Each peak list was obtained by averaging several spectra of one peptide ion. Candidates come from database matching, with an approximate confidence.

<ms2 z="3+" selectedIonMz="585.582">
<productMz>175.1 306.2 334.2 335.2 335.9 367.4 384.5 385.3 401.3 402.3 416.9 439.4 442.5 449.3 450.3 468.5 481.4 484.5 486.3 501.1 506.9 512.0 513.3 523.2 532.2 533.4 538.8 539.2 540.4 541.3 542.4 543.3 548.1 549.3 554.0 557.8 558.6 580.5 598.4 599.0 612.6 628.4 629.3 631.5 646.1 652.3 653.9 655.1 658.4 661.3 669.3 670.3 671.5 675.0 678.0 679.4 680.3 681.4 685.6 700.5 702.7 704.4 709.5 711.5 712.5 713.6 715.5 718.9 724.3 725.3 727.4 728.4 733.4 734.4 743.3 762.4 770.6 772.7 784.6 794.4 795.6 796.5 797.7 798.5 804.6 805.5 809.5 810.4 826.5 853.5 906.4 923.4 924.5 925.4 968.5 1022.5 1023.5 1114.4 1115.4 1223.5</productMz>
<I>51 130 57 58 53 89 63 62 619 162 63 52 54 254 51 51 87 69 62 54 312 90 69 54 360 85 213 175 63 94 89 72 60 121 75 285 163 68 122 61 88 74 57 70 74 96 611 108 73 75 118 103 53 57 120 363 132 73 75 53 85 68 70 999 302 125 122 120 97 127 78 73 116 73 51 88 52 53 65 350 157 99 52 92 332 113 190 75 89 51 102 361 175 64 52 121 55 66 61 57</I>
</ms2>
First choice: M(ox)WDFHVEDFMPER - 0.99
Modifications: oxidation on M1 | Monoisotopic mass: 1753.7229 Da | Explained intensity: 51% | Bonds covered: 11 of 12 | Protein: Alpha-2-macroglobulin (yfhM, P76578) | Residues: 474-486 | Residues the ladder does not order: P11-E12
Marked peaks: y1 (175.1) | y3 (401.3) | y4 (532.2) | y5 (679.4) | y6 (794.4) | y7 (923.4) | y8 (1022.5) | y8++ (512.0) | y9++ (580.5) | y10++ (653.9) | y11++ (711.5) | y12++ (804.6) | b2 (334.2) | b3 (449.3) | b5 (733.4) | b5++ (367.4) | b6++ (416.9) | b7++ (481.4) | b8++ (538.8) | b9 (1223.5) | b9++ (612.6) | b10++ (678.0) | y7-NH3 (906.4) | a2 (306.2) | y3 13C (402.3) | b3 13C (450.3) | y5 13C (680.3) | y6 13C (795.6) | y7 13C (924.5) | y8 13C (1023.5)

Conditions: Organism(s): Escherichia coli. Fragment ions were generated by CID. Low-resolution MS/MS; allow 0.5 m/z on fragment masses.